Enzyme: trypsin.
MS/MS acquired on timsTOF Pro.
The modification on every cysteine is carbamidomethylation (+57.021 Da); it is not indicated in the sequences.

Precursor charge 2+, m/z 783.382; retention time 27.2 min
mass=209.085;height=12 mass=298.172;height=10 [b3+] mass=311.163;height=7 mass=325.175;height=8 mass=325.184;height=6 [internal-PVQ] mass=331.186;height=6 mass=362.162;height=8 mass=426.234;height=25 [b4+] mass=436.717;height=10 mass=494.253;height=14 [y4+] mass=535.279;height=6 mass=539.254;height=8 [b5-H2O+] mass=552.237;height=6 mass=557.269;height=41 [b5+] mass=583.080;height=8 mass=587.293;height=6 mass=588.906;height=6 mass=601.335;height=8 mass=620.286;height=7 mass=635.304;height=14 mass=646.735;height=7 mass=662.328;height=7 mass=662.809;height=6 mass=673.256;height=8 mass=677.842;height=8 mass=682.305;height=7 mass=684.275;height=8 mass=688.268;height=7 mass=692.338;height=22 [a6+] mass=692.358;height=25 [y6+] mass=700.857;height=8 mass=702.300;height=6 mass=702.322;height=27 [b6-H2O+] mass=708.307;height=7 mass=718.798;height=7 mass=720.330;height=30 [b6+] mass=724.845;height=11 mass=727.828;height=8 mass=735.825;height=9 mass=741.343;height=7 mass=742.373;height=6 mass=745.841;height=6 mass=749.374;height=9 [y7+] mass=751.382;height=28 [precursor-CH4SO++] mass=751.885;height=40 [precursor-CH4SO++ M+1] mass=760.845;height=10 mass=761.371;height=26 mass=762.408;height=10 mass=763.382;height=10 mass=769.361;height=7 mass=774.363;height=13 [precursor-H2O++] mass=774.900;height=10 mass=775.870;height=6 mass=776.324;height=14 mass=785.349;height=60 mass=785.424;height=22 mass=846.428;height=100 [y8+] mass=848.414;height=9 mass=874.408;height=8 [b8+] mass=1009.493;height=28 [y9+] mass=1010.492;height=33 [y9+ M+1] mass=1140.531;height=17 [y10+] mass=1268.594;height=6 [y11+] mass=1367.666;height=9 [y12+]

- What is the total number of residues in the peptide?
  14 residues in total.

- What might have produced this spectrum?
  1. TPVQMYPGPTVM(ox)TK	very high

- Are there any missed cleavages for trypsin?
  No site was missed.

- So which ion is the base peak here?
  m/z 846.428 corresponds to y8+, i.e. the last 8 residues (PGPTVMTK), charge 1+.

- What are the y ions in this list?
  y4, y6, y7, y8, y9, y10, y11 and y12.